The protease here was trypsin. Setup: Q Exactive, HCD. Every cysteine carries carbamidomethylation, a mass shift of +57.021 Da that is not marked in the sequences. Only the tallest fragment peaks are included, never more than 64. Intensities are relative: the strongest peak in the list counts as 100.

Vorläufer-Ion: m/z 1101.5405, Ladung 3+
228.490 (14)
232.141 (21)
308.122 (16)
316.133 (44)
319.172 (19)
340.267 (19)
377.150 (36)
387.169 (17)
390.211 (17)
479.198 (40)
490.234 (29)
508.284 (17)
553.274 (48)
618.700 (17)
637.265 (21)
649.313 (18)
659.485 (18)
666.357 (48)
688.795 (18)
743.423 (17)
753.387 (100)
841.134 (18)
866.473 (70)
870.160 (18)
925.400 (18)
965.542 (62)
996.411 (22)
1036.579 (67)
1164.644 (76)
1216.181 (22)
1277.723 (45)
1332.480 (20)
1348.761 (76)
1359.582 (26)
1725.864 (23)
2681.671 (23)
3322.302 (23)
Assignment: M[Oxidation]TQIM[Oxidation]FETFTMPAMYVAIQAVLSLYASGR
Conf.: moderate
Lower-ranked matches: M[Oxidation]TQIMFETFTMPAM[Oxidation]YVAIQAVLSLYASGR (very weak)
Positional isomers that this scan does not fully resolve.
Precursor neutral mass: 3301.600 Da
What each peak is under the best match: 232.141 (y2 +GR), 319.172 (y3 +S), 390.211 (y4 +A), 553.274 (y5 +Y), 666.357 (y6 +L), 753.387 (y7 +S), 866.473 (y8 +L), 965.542 (y9 +V), 1036.579 (y10 +A), 1164.644 (y11 +Q), 1277.723 (y12 +I), 1348.761 (y13 +A), 377.150 (b3 +M[Oxidation]TQ), 490.234 (b4 +I), 637.265 (b5 +M[Oxidation]), 996.411 (b8-H2O)